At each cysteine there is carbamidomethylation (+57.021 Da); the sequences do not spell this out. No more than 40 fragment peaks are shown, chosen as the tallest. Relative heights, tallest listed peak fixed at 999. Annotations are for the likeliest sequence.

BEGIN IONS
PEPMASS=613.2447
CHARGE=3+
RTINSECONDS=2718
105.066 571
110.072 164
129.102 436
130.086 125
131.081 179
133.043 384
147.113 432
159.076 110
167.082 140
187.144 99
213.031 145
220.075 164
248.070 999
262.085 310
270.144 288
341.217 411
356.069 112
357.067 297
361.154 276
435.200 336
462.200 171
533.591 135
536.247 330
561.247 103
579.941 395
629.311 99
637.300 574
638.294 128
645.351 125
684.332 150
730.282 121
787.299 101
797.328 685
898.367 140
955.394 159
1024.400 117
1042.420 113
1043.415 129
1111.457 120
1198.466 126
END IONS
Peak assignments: 147.113 (y1 +K); 435.200 (y3 +CQ); 536.247 (y4 +T); 637.300 (y5 +T); 797.328 (y6 +C); 898.367 (y7 +T); 955.394 (y8 +G); 1042.420 (y9 +S); 248.070 (b2 +SC); 361.154 (b3 +L); 462.200 (b4 +T); 129.102 (y1-H2O); 130.086 (y1-NH3); 1024.400 (y9-H2O); 1111.457 (y10-H2O); 1198.466 (y11-H2O); 730.282 (y13-H2O²⁺); 220.075 (a2); 131.081 (internal GT-CO); 159.076 (internal GT); 262.085 (internal TC); 133.043 (immonium C(cam)); 1043.415 (y9 13C)
Proposed peptide: SCLTCSSSGTCTTCQK (prob. 0.99)
Formula: C67H116N22O30S4; Calculated monoisotopic mass: 1836.7111 Da; Error: +0.7 ppm; Cleavages seen: 11 of 15; From protein: Proprotein convertase subtilisin/kexin type 5 (PCSK5, Q92824); Residues: 1424-1439; Species: Homo sapiens; Residues whose order the peaks leave open: S1-C2, C5-S7, C14-Q15

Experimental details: The material is from Homo sapiens. Cleaved with trypsin. Fragmentation technique: HCD.